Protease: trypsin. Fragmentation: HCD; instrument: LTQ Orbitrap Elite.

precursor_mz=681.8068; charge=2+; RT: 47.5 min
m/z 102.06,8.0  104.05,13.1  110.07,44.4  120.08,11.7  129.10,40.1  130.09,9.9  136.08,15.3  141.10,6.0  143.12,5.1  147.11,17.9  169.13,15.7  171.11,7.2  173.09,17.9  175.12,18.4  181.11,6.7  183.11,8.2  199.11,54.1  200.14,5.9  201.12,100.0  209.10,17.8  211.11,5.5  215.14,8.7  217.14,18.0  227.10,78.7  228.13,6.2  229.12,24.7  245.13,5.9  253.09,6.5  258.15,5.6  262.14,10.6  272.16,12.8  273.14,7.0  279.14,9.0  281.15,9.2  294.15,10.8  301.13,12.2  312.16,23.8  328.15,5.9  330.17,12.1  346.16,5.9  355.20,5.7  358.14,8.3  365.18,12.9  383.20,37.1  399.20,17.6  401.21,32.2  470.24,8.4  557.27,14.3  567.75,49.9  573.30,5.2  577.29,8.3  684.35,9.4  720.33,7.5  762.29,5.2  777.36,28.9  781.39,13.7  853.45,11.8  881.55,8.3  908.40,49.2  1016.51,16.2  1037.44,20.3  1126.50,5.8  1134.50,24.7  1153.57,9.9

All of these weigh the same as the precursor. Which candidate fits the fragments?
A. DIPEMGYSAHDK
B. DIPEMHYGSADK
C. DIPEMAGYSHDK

The answer is DIPEMGYSAHDK, option A. Per candidate, the matched b and y ions number 12 for A, 8 for B and 9 for C.

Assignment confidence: confident
Peak identities:
- 102.06: Imm-E
- 104.05: Imm-M
- 110.07: Imm-H
- 129.10: y1-H2O
- 130.09: y1-NH3
- 136.08: Imm-Y
- 147.11: y1
- 181.11: int(AH-CO)
- 199.11: int(PE-CO)
- 201.12: a2
- 209.10: int(AH)
- 211.11: b2-H2O
- 227.10: int(PE)
- 229.12: b2
- 253.09: int(HD)
- 262.14: y2
- 358.14: int(PEM)
- 399.20: y3
- 470.24: y4
- 557.27: y5
- 567.75: y10++
- 720.33: y6
- 777.36: y7
- 908.40: y8
- 1037.44: y9
- 1134.50: y10